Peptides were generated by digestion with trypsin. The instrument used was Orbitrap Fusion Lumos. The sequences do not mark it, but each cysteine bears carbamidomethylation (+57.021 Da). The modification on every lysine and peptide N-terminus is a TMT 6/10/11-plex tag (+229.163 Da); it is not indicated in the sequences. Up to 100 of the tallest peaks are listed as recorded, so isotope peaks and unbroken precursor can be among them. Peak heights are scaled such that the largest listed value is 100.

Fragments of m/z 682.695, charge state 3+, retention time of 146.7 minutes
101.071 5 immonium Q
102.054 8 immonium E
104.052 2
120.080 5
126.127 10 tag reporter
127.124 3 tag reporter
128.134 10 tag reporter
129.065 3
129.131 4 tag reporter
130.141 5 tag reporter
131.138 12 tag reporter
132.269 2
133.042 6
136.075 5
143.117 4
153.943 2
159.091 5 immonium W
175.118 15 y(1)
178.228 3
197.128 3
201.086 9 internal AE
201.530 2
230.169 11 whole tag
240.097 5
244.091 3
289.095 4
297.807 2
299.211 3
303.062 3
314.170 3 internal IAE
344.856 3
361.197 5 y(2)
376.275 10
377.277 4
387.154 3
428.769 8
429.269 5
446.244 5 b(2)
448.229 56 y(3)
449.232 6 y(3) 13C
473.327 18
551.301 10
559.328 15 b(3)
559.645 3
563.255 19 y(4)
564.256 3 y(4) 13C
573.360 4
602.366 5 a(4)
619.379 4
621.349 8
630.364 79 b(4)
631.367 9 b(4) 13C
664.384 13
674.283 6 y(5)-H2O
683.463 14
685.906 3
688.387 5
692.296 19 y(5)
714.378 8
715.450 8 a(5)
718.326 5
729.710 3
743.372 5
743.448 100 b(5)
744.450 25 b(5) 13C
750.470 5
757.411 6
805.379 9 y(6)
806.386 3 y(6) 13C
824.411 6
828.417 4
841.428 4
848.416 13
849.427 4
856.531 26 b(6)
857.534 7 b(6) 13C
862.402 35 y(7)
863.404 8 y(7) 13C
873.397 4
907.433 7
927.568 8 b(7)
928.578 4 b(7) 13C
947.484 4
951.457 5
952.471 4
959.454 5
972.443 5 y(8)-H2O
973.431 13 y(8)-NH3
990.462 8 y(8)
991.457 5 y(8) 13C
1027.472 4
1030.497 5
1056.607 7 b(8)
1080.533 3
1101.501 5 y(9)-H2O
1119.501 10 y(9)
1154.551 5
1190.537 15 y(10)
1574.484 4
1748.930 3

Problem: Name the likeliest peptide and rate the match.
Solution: ESLALIAEQGLEN(deam)SWR, probability 99%

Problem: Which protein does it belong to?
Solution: Alanine--glyoxylate aminotransferase (AGXT, P41689), residues 296 to 311.

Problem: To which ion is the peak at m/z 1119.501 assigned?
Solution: The signal at m/z 1119.501 corresponds to y(9), namely the last 9 residues (EQGLENSWR), charge 1+.

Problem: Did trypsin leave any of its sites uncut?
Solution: It has none.

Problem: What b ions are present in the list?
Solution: b2, b3, b4, b5, b6, b7 and b8.